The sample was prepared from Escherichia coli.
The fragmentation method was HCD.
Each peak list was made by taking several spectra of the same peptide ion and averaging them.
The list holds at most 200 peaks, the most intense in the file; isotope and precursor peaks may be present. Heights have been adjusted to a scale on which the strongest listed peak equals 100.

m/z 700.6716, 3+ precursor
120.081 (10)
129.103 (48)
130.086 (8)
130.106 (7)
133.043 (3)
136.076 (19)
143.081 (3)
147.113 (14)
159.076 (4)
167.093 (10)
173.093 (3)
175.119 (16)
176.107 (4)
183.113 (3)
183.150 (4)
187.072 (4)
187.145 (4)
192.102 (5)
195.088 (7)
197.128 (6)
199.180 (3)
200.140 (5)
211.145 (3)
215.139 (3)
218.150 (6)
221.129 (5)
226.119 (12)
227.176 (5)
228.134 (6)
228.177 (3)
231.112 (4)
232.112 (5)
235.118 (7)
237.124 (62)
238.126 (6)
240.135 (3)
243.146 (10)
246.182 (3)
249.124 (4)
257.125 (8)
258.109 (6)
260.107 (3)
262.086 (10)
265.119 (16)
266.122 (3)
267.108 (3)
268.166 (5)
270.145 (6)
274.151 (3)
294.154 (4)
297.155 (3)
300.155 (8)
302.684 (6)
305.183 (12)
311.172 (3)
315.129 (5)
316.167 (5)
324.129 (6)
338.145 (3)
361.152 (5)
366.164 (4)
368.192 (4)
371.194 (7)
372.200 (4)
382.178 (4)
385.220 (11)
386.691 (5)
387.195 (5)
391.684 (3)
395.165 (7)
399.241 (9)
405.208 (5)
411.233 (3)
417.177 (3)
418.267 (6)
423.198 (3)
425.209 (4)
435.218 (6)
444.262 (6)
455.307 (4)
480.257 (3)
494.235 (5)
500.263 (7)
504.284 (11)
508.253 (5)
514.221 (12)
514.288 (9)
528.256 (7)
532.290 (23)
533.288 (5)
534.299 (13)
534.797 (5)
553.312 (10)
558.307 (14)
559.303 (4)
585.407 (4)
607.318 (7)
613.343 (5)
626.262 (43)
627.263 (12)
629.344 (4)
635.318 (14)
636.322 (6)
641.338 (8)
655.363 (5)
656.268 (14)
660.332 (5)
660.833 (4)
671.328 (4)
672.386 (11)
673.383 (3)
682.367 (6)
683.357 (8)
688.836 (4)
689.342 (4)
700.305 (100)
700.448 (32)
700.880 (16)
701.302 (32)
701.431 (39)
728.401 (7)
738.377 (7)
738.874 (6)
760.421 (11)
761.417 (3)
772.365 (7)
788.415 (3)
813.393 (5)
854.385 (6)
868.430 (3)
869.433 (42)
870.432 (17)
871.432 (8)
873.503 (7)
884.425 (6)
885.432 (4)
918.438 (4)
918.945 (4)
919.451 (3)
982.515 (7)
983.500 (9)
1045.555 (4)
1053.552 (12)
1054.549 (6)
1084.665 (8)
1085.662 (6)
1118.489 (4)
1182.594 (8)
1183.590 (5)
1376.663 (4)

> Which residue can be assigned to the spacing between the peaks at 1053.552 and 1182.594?
Subtraction gives 129.042, which matches the residue mass of glutamate (E) (129.043).

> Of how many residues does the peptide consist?
Residues: 18.

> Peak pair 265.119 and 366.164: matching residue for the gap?
With a residue mass of 101.048, threonine (T) matches the gap of 101.045.

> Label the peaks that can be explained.
175.119 y1+ +R, 405.208 y3+ +TE, 504.284 y4+ +V, 635.318 y5+ +M, 772.365 y6+ +H, 386.691 y6++, 869.433 y7+ +P, 435.218 y7++, 982.515 y8+ +L, 1053.552 y9+ +A, 1182.594 y10+ +E, 660.332 y11++ +H, 1376.663 y12+ +G, 688.836 y12++, 738.377 y13++ +V, 265.119 b2+ +TY, 366.164 b3+ +T, 1118.489 b10+, 387.195 y3-H2O+, 237.124 a2+, 294.154 internal VGH, 324.129 internal GHE, 338.145 internal HEA, 361.152 internal TC[+57.0215]V, 395.165 internal GHEA, 423.198 internal VGHE, 133.043 imm(C(cam)), 136.076 imm(Y), 238.126 a2+ iso1, 266.122 b2+ iso1, 636.322 y5+ iso1, 660.833 y11++ iso1, 689.342 y12++ iso1, 738.874 y13++ iso1, 870.432 y7+ iso1, 871.432 y7+ iso2, 1054.549 y9+ iso1, 1183.590 y10+ iso1

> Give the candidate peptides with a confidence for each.
1. TYTC[+57.0215]VVGHEALPHMVTER: confident

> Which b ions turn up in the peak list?
b2, b3 and b10.

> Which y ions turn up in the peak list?
y1, y3, y4, y5, y6, y7, y8, y9, y10, y11, y12 and y13.

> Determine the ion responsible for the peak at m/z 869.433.
m/z: 869.433 | Ion: y7+ | Description: the last 7 residues (PHMVTER), charge 1+